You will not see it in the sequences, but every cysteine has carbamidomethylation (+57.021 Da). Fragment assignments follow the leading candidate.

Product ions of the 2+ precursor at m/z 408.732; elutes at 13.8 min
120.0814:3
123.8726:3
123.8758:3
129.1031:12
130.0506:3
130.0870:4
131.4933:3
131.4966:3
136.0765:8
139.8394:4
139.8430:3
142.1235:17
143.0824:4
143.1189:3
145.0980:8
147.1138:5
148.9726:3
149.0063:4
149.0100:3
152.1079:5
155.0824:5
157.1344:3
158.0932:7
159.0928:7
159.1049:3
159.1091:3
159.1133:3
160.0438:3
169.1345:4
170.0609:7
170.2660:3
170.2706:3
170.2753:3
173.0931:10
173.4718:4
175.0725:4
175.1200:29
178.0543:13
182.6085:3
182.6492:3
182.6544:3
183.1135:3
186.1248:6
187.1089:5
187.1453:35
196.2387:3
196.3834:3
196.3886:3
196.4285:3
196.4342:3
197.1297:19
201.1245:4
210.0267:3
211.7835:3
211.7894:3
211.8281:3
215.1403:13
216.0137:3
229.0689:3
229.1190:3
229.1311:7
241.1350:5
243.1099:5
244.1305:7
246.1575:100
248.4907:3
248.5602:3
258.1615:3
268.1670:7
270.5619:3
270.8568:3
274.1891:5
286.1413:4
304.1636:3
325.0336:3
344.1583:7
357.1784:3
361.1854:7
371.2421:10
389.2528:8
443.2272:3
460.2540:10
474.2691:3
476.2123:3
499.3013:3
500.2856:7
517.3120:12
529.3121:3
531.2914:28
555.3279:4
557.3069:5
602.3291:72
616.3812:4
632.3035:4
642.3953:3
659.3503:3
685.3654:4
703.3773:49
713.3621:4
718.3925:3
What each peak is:
- internal AA, 143.0824
- internal TA-CO, 145.0980
- internal TA-H2O, 155.0824
- y1-NH3, 158.0932
- internal TA, 173.0931
- y1, 175.1200
- a2, 187.1453
- b2-H2O, 197.1297
- b2, 215.1403
- y2-NH3, 229.1311
- internal TAA, 244.1305
- y2, 246.1575
- b3-H2O, 268.1670
- internal AVD, 286.1413
- y3-NH3, 344.1583
- internal AAVD, 357.1784
- y3, 361.1854
- y4-NH3, 443.2272
- y4, 460.2540
- y5, 531.2914
- y6, 602.3291
- y7-H2O, 685.3654
- y7, 703.3773
Rank 1: ITAAVDAR
P(correct): 0.99
PTMs: none | Calculated mass: 815.4501 Da | Intensity explained: 57% | Backbone bonds with an ion: 7 of 7 | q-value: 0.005 | Protein match: 6-phosphogluconate dehydrogenase, decarboxylating (gnd, Q1PUZ1) | Location: 283-290 | Organism: Kuenenia stuttgartiensis

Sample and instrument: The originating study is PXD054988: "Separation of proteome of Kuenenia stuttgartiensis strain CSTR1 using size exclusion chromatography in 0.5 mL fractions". This one is from Candidatus Kuenenia stuttgartensis. Recorded for this sample: run type: fraction series; strain: CSTR1; material: cell extract; extract: size exclusion fraction F17 (0.5 mL); fraction: F17. The enzyme used for digestion was trypsin. Tandem mass spectra were obtained on Orbitrap Fusion by means of HCD fragmentation.